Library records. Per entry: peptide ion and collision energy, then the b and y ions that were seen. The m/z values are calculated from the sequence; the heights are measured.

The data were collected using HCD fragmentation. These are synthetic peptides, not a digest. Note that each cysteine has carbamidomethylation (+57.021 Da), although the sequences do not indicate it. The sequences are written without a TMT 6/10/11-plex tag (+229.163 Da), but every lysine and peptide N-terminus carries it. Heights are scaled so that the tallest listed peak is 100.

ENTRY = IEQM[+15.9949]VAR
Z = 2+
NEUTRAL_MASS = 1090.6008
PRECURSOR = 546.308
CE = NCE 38
idx	m/z (Th)	abundance [%]	assignment
1	175.119	100	y1
2	246.156	11	y2
3	343.254	31	b1
4	345.224	11	y3
5	472.297	58	b2
6	600.355	44	b3
7	620.318	4	y5
8	747.391	18	b4
9	749.361	6	y6
10	846.459	7	b5
11	917.496	5	b6

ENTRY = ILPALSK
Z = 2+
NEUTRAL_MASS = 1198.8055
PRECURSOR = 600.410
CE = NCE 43
idx	m/z (Th)	abundance [%]	assignment
1	343.254	100	b1
2	372.744	3	y5++
3	376.276	18	y1
4	456.338	36	b2
5	463.308	23	y2
6	553.391	1	b3
7	576.392	12	y3
8	624.428	5	b4
9	647.429	7	y4
10	737.512	3	b5
11	744.482	39	y5
12	857.566	10	y6

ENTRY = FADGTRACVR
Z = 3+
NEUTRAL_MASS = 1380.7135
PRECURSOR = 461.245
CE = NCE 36
idx	m/z (Th)	abundance [%]	assignment
1	175.119	39	y1
2	274.187	4	y2
3	331.182	2	y5++
4	377.239	12	b1
5	381.706	1	y6++
6	410.216	100	y7++
7	434.218	10	y3
8	439.240	5	b6++
9	448.276	14	b2
10	467.730	2	y8++
11	474.759	3	b7++
12	503.248	5	y9++
13	505.255	26	y4
14	554.774	13	b8++
15	563.303	51	b3
16	620.324	13	b4
17	721.372	4	b5

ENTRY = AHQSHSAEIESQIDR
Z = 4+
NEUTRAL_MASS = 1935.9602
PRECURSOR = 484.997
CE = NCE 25
idx	m/z (Th)	abundance [%]	assignment
1	175.119	11	y1
2	202.119	3	y3++
3	266.148	1	y4++
4	290.146	20	y2
5	309.664	6	y5++
6	359.847	13	b8+++
7	395.712	2	b5++
8	397.542	4	b9+++
9	403.230	48	y3
10	439.228	3	b6++
11	440.556	9	b10+++
12	457.888	1	y12+++
13	469.567	5	b11+++
14	474.746	8	b7++
15	531.289	17	y4
16	539.267	100	b8++
17	595.809	57	b9++
18	618.321	35	y5
19	660.331	45	b10++
20	686.329	2	y12++
21	703.847	12	b11++
22	747.363	5	y6
23	767.876	4	b12++
24	790.416	1	b5
25	1077.527	1	b8

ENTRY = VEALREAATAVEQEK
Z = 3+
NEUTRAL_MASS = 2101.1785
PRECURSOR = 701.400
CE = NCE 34
idx	m/z (Th)	abundance [%]	assignment
1	253.163	3	y2++
2	317.192	7	y3++
3	329.239	27	b1
4	376.276	100	y1
5	381.713	2	y4++
6	399.755	30	b5++
7	431.248	5	y5++
8	458.281	30	b2
9	464.277	22	b6++
10	499.795	12	b7++
11	505.318	58	y2
12	529.318	18	b3
13	535.314	17	b8++
14	585.838	28	b9++
15	621.356	73	b10++
16	633.377	73	y3
17	642.402	20	b4
18	670.890	73	b11++
19	730.899	3	y11++
20	735.412	88	b12++
21	762.419	83	y4
22	787.441	5	y12++
23	799.441	28	b13++
24	822.960	23	y13++
25	861.488	30	y5
26	863.962	30	b14++
27	887.481	30	y14++
28	932.525	18	y6
29	1033.573	10	y7
30	1104.610	3	y8
31	1170.668	3	b9
32	1175.647	5	y9
33	1241.705	7	b10
34	1304.690	5	y10
35	1340.774	7	b11
36	1469.816	3	b12

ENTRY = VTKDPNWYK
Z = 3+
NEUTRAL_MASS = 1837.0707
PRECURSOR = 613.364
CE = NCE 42
idx	m/z (Th)	abundance [%]	assignment
1	329.239	17	b1
2	376.276	33	y1
3	394.276	6	b3++
4	430.286	7	b2
5	451.789	100	b4++
6	500.316	1	b5++
7	539.339	26	y2
8	557.337	15	b6++
9	650.377	4	b7++
10	704.903	1	y7++
11	725.418	12	y3
12	731.908	2	b8++
13	755.427	4	y8++
14	839.461	6	y4
15	902.571	8	b4
16	936.514	37	y5
17	1051.541	3	y6
18	1113.667	2	b6

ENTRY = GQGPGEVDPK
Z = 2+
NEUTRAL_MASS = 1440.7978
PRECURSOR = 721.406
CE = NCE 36
idx	m/z (Th)	abundance [%]	assignment
1	287.192	3	b1
2	376.276	5	y1
3	415.250	9	b2
4	472.272	7	b3
5	473.328	100	y2
6	588.355	3	y3
7	687.424	1	y4
8	755.389	8	b6
9	854.457	4	b7
10	969.484	66	b8
11	1027.562	3	y8

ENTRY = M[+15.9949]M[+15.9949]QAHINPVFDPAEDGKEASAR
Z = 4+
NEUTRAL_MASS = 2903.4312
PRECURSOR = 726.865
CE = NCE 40
idx	m/z (Th)	abundance [%]	assignment
1	175.119	12	y1
2	246.156	2	y2
3	333.188	2	y3
4	377.206	5	b1
5	404.225	12	y4
6	430.701	16	b5++
7	474.277	40	y7++
8	531.791	7	y8++
9	533.268	3	y5
10	544.265	5	b7++
11	592.791	1	b8++
12	631.831	4	y10++
13	642.326	1	b9++
14	652.300	10	b3
15	680.357	100	y11++
16	723.337	19	b4
17	737.870	5	y12++
18	811.405	11	y13++
19	860.396	4	b5
20	860.939	3	y14++
21	909.465	14	y15++
22	947.547	17	y7
23	966.487	4	y16++
24	1062.574	4	y8
25	1184.575	2	b8
26	1186.593	3	b17++
27	1191.617	3	y9
28	1262.654	3	y10
29	1359.707	24	y11
30	1474.734	4	y12
31	1621.802	4	y13

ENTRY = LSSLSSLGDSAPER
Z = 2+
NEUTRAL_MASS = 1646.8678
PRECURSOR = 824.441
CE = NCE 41
idx	m/z (Th)	abundance [%]	assignment
1	175.119	54	y1
2	304.162	2	y2
3	343.254	32	b1
4	366.170	8	y7++
5	401.214	21	y3
6	430.286	23	b2
7	472.251	11	y4
8	517.318	28	b3
9	559.283	100	y5
10	630.402	16	b4
11	674.310	3	y6
12	717.434	17	b5
13	731.332	5	y7
14	804.466	19	b6
15	844.416	3	y8
16	917.551	5	b7
17	931.448	5	y9
18	974.572	3	b8
19	1018.480	8	y10
20	1089.599	18	b9
21	1131.564	3	y11
22	1176.631	5	b10
23	1218.596	4	y12
24	1247.668	1	b11
25	1305.628	12	y13

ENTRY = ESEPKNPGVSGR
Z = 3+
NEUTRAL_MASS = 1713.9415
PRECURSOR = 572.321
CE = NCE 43
idx	m/z (Th)	abundance [%]	assignment
1	175.119	42	y1
2	232.140	10	y2
3	286.661	1	y6++
4	319.172	13	y3
5	359.213	38	b1
6	418.241	18	y4
7	446.245	30	b2
8	475.262	10	y5
9	515.303	24	b5++
10	570.838	20	y9++
11	572.315	100	y6
12	575.287	56	b3
13	620.851	4	b7++
14	635.359	5	y10++
15	649.361	15	b8++
16	672.340	6	b4
17	678.875	5	y11++
18	686.358	15	y7
19	698.895	2	b9++
20	742.411	1	b10++
21	1043.616	1	y8
22	1140.669	4	y9
23	1356.743	1	y11

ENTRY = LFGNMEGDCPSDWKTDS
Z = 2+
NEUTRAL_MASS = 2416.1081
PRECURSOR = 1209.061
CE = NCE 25
idx	m/z (Th)	abundance [%]	assignment
1	865.462	80	y5
2	921.470	20	b6
3	1048.503	20	b14++
4	1093.519	60	b8
5	1156.540	100	b16++
6	1324.604	40	y9